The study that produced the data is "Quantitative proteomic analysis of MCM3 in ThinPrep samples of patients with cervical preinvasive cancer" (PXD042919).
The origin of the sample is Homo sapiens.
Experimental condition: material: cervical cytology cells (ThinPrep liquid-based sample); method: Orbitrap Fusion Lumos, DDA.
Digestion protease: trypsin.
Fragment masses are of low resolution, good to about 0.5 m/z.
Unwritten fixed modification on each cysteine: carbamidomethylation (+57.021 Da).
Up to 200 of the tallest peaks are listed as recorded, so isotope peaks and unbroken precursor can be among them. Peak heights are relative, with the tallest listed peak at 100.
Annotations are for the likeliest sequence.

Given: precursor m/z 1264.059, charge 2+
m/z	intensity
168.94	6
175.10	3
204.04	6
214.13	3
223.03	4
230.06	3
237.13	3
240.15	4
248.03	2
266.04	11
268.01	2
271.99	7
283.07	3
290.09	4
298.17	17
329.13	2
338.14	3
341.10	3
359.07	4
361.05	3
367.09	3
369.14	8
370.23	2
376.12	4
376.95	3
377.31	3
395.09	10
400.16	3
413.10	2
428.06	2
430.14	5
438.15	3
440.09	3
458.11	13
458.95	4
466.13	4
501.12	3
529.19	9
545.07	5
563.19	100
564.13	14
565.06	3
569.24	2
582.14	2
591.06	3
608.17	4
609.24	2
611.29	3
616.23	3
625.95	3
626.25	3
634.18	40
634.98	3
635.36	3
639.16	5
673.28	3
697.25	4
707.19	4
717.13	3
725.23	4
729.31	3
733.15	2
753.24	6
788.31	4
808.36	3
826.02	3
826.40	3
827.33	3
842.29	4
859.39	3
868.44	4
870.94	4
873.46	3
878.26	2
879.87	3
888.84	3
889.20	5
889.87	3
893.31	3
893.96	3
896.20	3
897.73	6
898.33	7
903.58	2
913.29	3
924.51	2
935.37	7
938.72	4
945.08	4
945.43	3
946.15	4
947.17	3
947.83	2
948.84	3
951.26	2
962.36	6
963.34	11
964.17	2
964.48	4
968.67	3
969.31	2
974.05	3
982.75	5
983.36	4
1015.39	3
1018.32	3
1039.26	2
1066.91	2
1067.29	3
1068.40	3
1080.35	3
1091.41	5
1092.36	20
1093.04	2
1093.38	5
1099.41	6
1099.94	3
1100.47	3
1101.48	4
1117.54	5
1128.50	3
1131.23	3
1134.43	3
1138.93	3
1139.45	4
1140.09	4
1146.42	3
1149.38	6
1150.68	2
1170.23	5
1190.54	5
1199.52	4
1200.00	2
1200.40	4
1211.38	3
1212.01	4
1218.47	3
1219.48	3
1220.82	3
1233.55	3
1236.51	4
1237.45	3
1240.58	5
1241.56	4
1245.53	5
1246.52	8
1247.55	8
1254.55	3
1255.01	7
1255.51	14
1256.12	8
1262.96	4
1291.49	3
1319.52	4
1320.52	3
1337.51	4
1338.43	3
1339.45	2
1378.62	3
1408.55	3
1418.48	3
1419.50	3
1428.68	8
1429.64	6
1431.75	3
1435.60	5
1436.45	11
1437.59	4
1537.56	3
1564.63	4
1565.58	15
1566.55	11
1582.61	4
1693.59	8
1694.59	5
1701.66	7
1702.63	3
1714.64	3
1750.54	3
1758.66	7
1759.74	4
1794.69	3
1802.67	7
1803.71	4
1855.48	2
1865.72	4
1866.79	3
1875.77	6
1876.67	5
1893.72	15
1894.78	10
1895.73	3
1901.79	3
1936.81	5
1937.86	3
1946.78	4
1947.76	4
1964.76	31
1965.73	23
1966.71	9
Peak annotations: 266.04 y2 +CS; 395.09 y3 +E; 466.13 y4 +A; 563.19 y5 +P; 634.18 y6 +A; 962.36 y9 +KTV; 1091.41 y10 +E; 1190.54 y11 +V; 1291.49 y12 +T; 1378.62 y13 +S; 1435.60 y14 +G; 1564.63 y15 +E; 1701.66 y16 +H; 1802.67 y17 +T; 1901.79 y18 +V; 338.14 b3 +SYS; 626.25 b5 +CQ; 725.23 b6 +V; 963.34 b8 +TH; 1092.36 b9 +E; 1149.38 b10 +G; 1236.51 b11 +S; 1337.51 b12 +T; 1436.45 b13 +V; 1565.58 b14 +E; 1693.59 b15 +K; 1794.69 b16 +T; 1893.72 b17 +V; 1964.76 b18 +A; 248.03 y2-18; 608.17 b5-18; 707.19 b6-18; 808.36 b7-18; 1218.47 b11-18; 1219.48 b11-17; 1319.52 b12-18; 1419.50 b13-17; 1875.77 b17-18; 1946.78 b18-18; 223.03 a2; 697.25 a6; 935.37 a8; 564.13 y5+i; 634.98 y6+i; 964.17 b8+i; 1237.45 b11+i; 1338.43 b12+i; 1437.59 b13+i; 1566.55 b14+i; 1694.59 b15+i; 1702.63 y16+i; 1803.71 y17+i; 1876.67 b17-18+i; 1894.78 b17+i; 1965.73 b18+i
Plausible peptides:
1. SYSCQVTHEGSTVEKTVAPAECS (firm)
Elemental formula: C103H163N29O41S2; Explained intensity: 46%; Bond coverage: 18 of 22; Protein match: Immunoglobulin lambda constant 6 (IGLC6, P0CF74); Taxon: Homo sapiens; Order not shown by the fragments: S1-S3, C4-Q5, C22-S23